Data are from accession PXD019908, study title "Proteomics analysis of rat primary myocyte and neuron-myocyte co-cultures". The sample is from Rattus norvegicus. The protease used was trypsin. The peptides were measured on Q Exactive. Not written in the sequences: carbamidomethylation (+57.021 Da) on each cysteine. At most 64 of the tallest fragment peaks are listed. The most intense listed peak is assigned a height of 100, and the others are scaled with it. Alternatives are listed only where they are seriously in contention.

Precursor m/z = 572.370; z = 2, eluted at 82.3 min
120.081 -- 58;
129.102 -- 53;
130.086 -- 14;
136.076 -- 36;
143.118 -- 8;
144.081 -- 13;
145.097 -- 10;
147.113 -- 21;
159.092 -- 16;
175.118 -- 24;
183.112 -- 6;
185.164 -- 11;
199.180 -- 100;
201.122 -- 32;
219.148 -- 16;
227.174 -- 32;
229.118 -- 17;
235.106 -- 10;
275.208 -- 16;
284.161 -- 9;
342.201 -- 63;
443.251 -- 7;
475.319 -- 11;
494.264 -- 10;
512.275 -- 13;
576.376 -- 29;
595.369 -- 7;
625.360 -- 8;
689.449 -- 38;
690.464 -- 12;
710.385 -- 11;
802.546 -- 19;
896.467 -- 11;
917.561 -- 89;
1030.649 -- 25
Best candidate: ILDIITSLKK
Conf.: confident, 99%
Molecular formula: C53H98N12O15; Theoretical neutral mass: 1142.7275 Da; Matched intensity: 67%; Measured neutral mass: 1142.725 Da
Peak identities: {"y1+": 147.11, "y2+": 275.21, "y4+": 475.32, "y5+": 576.38, "y6+": 689.45, "y7+": 802.55, "y8+": 917.56, "y9+": 1030.65, "b2+": 227.17, "b3+": 342.20, "y1-H2O+": 129.10, "y1-NH3+": 130.09, "a2+": 199.18, "internal-SL-H2O": 183.11, "internal-SL": 201.12, "internal-LD": 229.12, "internal-DIIT": 443.25}